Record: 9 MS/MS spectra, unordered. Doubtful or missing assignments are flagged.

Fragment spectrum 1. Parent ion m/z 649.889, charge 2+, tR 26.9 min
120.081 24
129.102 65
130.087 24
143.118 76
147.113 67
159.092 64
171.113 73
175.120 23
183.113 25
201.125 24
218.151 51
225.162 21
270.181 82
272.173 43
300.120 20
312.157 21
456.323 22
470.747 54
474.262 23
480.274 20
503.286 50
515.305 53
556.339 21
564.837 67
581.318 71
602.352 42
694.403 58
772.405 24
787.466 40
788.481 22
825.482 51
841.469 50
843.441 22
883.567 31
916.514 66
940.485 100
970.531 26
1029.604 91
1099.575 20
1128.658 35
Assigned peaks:
ion	m/z
y1-H2O	129.102
y1-NH3	130.087
a2	143.118
y1	147.113
b2	171.113
y2-NH3	201.125
y2	218.151
b3	270.181
y5	503.286
y9 2+	515.305
y10 2+	564.837
y6	602.352
y7	787.466
y8	916.514
y9	1029.604
y10	1128.658
Top hit: GIVLEK[Carbamidomethyl]VGVEAK [75%]

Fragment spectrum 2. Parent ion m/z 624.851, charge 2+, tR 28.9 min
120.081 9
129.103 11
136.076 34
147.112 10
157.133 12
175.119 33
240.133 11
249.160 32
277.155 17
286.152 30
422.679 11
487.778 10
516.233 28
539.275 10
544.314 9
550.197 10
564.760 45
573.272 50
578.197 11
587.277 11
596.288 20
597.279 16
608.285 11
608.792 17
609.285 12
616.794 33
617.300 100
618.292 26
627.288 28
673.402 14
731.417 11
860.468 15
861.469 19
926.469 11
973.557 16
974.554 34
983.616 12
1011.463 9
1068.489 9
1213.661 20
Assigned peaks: none made
Top hit: not identified

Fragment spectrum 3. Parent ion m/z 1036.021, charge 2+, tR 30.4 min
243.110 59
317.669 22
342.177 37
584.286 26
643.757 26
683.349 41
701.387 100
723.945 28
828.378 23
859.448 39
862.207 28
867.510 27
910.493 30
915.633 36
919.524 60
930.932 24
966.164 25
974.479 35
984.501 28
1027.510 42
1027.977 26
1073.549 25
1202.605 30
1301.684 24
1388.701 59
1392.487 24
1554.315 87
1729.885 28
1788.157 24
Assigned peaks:
ion	m/z
b2	243.110
b3	342.177
b6	584.286
b7	683.349
y7	701.387
y9	859.448
y10	974.479
parent-NH3 2+	1027.510
y11	1073.549
y12	1202.605
y13	1301.684
y14	1388.701
y18	1729.885
Top hit: [Carbamidomethyl]-GQVGGQVSVEVDSAPGTDLAK [75%]

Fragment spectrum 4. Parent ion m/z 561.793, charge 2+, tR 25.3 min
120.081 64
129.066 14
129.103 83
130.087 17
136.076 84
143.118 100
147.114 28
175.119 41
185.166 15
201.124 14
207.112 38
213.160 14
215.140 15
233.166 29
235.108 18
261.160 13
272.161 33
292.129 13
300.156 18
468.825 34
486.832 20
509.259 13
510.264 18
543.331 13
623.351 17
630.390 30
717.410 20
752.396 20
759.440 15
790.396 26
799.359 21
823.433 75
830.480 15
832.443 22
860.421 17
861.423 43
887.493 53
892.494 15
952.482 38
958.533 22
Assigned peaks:
ion	m/z
immonium Y	136.076
a1	143.118
y1	175.119
a2	272.161
b2	300.156
y4	510.264
y5	623.351
y6	752.396
y7	823.433
y8	952.482
Top hit: [Carbamidomethyl]-LEAEIATYR [75%]

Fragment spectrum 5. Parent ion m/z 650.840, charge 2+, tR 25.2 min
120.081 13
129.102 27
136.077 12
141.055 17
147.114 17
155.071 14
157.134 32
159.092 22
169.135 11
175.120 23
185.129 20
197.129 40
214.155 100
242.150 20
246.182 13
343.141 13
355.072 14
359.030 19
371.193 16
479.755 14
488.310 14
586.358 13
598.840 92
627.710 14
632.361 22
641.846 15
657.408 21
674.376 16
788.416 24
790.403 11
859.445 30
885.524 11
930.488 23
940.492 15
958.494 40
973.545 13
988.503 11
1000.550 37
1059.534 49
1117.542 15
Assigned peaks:
ion	m/z
y1-H2O	129.102
y1	147.114
a2	214.155
b2	242.150
y2	246.182
b3	371.193
y4	488.310
parent-H2O 2+	641.846
y6	674.376
y7	788.416
y8	859.445
y9	930.488
y10	1059.534
Top hit: [Carbamidomethyl]-ALEAANGELEVK [65%]

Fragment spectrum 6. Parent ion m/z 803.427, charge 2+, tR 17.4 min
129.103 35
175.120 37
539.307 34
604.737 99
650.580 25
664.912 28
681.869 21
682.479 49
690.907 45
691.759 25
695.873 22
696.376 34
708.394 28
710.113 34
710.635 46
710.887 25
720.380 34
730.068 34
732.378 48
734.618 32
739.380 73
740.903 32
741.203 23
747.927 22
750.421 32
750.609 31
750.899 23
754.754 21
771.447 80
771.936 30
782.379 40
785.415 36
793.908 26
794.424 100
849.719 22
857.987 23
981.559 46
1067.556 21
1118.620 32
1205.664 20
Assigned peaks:
ion	m/z
y1	175.120
y4	539.307
y13 2+	695.873
y13 2+ M+1	696.376
y14 2+	739.380
parent-H2O 2+	794.424
y8	981.559
b11	1067.556
y9	1118.620
y10	1205.664
Top hit: KSGGASHSELIHNLR [90%]
Matched intensity: 29%
Bonds covered: 7 of 14
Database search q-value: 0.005
Specificity: one end was not made by the enzyme
Residues the ladder does not order: G3-A5, S8-I11, H12-L14

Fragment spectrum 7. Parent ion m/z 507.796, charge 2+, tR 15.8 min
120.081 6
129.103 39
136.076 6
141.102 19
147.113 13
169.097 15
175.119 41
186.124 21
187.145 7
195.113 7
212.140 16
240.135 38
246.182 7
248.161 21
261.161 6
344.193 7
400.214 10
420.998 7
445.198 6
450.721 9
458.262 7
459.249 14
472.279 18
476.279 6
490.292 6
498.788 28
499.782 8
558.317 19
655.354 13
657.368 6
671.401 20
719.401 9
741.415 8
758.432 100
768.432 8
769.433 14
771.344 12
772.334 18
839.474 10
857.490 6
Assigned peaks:
ion	m/z
immonium F	120.081
y1	175.119
b2-NH3	240.135
b3	344.193
y3	459.249
y7 2+	472.279
parent-H2O 2+	498.788
y4	558.317
y5	671.401
y6-NH3	741.415
y6	758.432
Top hit: AK[Carbamidomethyl]SIVFHR [70%]; [Carbamidomethyl]-AKSIVFHR [5%]

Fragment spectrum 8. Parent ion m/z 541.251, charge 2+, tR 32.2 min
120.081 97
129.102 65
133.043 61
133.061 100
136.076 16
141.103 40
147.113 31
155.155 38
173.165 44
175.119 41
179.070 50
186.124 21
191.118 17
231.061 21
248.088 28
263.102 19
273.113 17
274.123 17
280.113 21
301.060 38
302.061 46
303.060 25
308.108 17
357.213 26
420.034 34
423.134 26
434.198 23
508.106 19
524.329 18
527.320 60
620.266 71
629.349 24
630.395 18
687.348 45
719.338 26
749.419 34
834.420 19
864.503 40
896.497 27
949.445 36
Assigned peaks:
ion	m/z
immonium F	120.081
immonium C(cam)	133.043
y1	133.061
y2-NH3	231.061
y2	248.088
b3	357.213
C[Carbamidomethyl]FD internal	423.134
b5	527.320
b6	687.348
b7	834.420
b8	949.445
Top hit: KDLGLC[Carbamidomethyl]FDN [99%]
Matched intensity: 37%
Bonds covered: 5 of 8
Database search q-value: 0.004
Specificity: one end was not made by the enzyme
Residues the ladder does not order: K1-L3, G4-L5

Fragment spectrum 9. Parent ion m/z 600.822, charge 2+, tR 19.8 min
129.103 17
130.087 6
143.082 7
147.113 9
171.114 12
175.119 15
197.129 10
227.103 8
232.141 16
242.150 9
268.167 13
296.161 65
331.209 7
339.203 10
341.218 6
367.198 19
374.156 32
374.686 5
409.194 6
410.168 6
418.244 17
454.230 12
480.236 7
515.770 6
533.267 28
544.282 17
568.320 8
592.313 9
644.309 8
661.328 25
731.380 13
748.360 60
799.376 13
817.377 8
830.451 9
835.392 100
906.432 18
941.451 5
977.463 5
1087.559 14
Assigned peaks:
ion	m/z
y1-H2O	129.103
y1-NH3	130.087
y1	147.113
b2	171.114
b3	242.150
y8 2+	515.770
y9 2+	544.282
y4	568.320
parent-NH3 2+	592.313
y5	731.380
y6	830.451
b8	941.451
y9	1087.559
Top hit: IGAEVYH[Carbamidomethyl]NLK [75%]

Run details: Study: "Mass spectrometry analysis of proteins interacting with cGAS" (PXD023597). Organism(s): Homo sapiens. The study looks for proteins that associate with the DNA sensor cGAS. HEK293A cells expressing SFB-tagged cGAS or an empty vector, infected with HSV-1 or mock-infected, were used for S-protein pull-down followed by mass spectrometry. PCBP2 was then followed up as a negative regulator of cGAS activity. Cell lysates immunoprecipitated with S-protein agarose; eluates separated by SDS-PAGE, whole lane cut into 2-mm slices, trypsin-digested, analysed by LC-MS/MS on an Orbitrap Elite; searched with Proteome Discoverer 2.3 against human UniProt. The sample: strain: HEK293A; material: cell lysate immunoprecipitate; extract: S-protein agarose pull-down, SDS-PAGE gel slices, trypsin digest. The protease here was trypsin. Run on LTQ Orbitrap Elite, fragmented with HCD.